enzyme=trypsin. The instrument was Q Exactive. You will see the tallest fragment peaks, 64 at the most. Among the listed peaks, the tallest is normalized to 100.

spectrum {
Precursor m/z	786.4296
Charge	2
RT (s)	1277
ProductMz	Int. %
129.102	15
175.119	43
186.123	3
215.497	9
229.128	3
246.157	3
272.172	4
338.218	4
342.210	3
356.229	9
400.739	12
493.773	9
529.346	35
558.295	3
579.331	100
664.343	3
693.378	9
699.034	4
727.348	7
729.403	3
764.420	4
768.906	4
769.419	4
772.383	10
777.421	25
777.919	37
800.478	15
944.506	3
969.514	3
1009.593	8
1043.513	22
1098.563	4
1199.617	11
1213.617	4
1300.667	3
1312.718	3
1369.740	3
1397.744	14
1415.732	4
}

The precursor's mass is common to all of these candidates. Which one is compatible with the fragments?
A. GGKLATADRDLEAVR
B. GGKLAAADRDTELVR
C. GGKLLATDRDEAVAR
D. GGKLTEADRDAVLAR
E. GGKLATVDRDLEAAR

D: GGKLTEADRDAVLAR. b and y ions with a match: 4 for A, 4 for B, 5 for C, 13 for D and 5 for E.

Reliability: 0.99
Explained peaks:
mz,ion
175.119,y1
246.157,y2
529.346,y5
800.478,y7
400.739,y7++
493.773,y9++
558.295,y10++
729.403,y13++
356.229,b4
772.383,b8
1043.513,b10
1213.617,b12
1397.744,b14
229.128,y2-NH3
342.210,y3-NH3
969.514,y9-NH3
1098.563,y10-NH3
338.218,b4-H2O
1369.740,a14
777.421,p-H2O++
777.919,p-NH3++
186.123,internal GK